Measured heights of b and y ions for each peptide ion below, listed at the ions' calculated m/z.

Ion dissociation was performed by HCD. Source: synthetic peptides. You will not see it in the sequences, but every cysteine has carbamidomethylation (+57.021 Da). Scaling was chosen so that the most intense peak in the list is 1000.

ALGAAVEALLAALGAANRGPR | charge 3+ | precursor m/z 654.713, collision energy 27
(185.128, 132) b2; (242.150, 63) b3; (313.187, 47) b4; (384.224, 50) b5; (527.299, 287) y11²⁺;
(583.841, 121) y12²⁺; (640.383, 117) y13²⁺; (675.902, 114) y14²⁺; (740.423, 532) y15²⁺; (789.957, 424) y16²⁺;
(825.476, 491) y17²⁺; (860.995, 103) y18²⁺; (889.505, 1000) y19²⁺

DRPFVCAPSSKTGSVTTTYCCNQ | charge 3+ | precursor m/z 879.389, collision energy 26
(147.076, 459) y1; (261.119, 376) y2; (272.135, 206) b2; (421.150, 355) y3; (423.700, 84) b7²⁺;
(516.257, 98) b4; (581.181, 371) y4; (615.325, 322) b5; (702.340, 99) b13²⁺; (744.244, 129) y5;
(745.856, 95) b14²⁺; (775.356, 220) b6; (795.391, 312) b15²⁺; (845.292, 95) y6; (845.914, 156) b16²⁺;
(846.393, 1000) b7; (896.438, 222) b17²⁺; (946.962, 363) b18²⁺; (1028.494, 251) b19²⁺; (1030.477, 154) b9;
(1108.509, 231) b20²⁺; (1117.510, 129) b10; (1188.525, 141) b21²⁺

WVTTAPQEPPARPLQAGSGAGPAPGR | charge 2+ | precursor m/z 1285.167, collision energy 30
(175.119, 23) y1; (286.155, 18) b2; (329.193, 74) y3; (497.283, 15) y5; (559.287, 15) b5;
(625.342, 16) y7; (828.950, 1000) y18²⁺; (913.441, 65) b8; (1006.027, 73) y21²⁺; (1041.546, 19) y22²⁺;
(1235.649, 104) y14; (1656.893, 17) y18

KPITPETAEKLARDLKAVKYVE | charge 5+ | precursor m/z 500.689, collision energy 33
(148.060, 670) y1; (220.647, 17) b4²⁺; (226.155, 167) b2; (247.129, 196) y2; (269.173, 17) b5²⁺;
(333.695, 21) b6²⁺; (339.239, 403) b3; (384.219, 19) b7²⁺; (410.192, 31) y3; (418.747, 66) y7²⁺;
(440.287, 1000) b4; (468.945, 14) y12³⁺; (475.289, 177) y8²⁺; (479.280, 23) b13³⁺; (511.643, 75) y13³⁺;
(517.623, 60) b14³⁺; (537.340, 52) b5; (538.287, 186) y4; (554.658, 80) y14³⁺; (578.337, 196) y15³⁺;
(610.854, 22) y10²⁺; (612.019, 355) y16³⁺; (637.356, 80) y5; (646.372, 64) y11²⁺; (655.033, 71) y17³⁺;
(666.382, 182) b6; (687.384, 189) y18³⁺; (702.914, 96) y12²⁺; (708.393, 153) y6; (718.417, 21) b13²⁺;
(721.067, 59) y19³⁺; (766.962, 90) y13²⁺; (831.483, 53) y14²⁺; (832.473, 30) b15²⁺; (836.488, 28) y7;
(867.001, 28) y15²⁺; (917.525, 56) y16²⁺; (982.047, 23) y17²⁺

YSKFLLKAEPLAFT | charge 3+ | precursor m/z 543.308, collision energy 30
(120.066, 1000) y1; (251.103, 78) b2; (267.134, 424) y2; (379.198, 92) b3; (526.266, 130) b4;
(540.808, 162) b9²⁺; (589.334, 172) b10²⁺; (625.363, 45) y11²⁺; (639.350, 143) b5; (645.876, 201) b11²⁺;
(681.395, 429) b12²⁺; (752.434, 218) b6; (754.929, 81) b13²⁺; (880.529, 43) b7; (951.566, 60) b8;
(1080.609, 77) b9

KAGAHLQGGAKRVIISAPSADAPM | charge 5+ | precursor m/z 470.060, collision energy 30
(110.071, 120) imm(H); (150.058, 206) y1; (200.139, 19) b2; (233.132, 34) b5²⁺; (247.111, 1000) y2;
(289.674, 23) b6²⁺; (318.148, 36) y3; (353.703, 71) b7²⁺; (382.214, 28) b8²⁺; (446.243, 21) b10²⁺;
(463.281, 65) b14³⁺; (465.257, 155) b5; (500.976, 68) b15³⁺; (529.986, 181) b16³⁺; (553.665, 519) b17³⁺;
(578.341, 76) b6; (586.016, 33) b18³⁺; (615.027, 169) b19³⁺; (677.048, 144) b21³⁺; (688.297, 41) y7;
(694.418, 68) b14²⁺; (706.399, 35) b7; (750.960, 84) b15²⁺; (794.476, 108) b16²⁺; (829.994, 487) b17²⁺;
(922.037, 31) b19²⁺

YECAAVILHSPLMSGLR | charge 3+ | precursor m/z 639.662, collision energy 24
(175.119, 7) y1; (293.113, 253) b2; (345.224, 5) y3; (387.221, 11) y7²⁺; (430.737, 14) y8²⁺;
(432.257, 14) y4; (453.144, 75) b3; (499.266, 57) y9²⁺; (524.181, 21) b4; (529.260, 25) b9²⁺;
(555.808, 41) y10²⁺; (563.297, 13) y5; (572.776, 42) b10²⁺; (595.218, 26) b5; (612.350, 108) y11²⁺;
(661.884, 121) y12²⁺; (676.381, 7) y6; (677.845, 4) b12²⁺; (694.286, 29) b6; (697.403, 229) y13²⁺;
(732.921, 245) y14²⁺; (773.434, 118) y7; (807.371, 18) b7; (812.937, 1000) y15²⁺; (860.466, 103) y8;
(877.458, 175) y16²⁺; (920.455, 6) b8; (997.525, 68) y9; (1110.609, 35) y10; (1144.546, 5) b10;
(1223.693, 16) y11

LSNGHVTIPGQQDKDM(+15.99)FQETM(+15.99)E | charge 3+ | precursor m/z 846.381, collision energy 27
(148.060, 155) y1; (201.123, 35) b2; (295.096, 845) y2; (372.188, 18) b4; (396.144, 489) y3;
(411.727, 20) b8²⁺; (509.247, 164) b5; (525.186, 78) y4; (552.793, 32) b11²⁺; (608.315, 273) b6;
(616.823, 35) b12²⁺; (653.245, 86) y5; (653.252, 86) y10²⁺; (709.363, 267) b7; (795.897, 98) b15²⁺;
(800.313, 40) y6; (822.447, 1000) b8; (858.348, 152) y14²⁺; (869.415, 200) b16²⁺; (919.500, 35) b9;
(942.949, 207) b17²⁺; (976.521, 39) b10; (1006.978, 247) b18²⁺; (1071.500, 322) b19²⁺; (1122.024, 143) b20²⁺;
(1232.638, 39) b12; (1347.665, 34) b13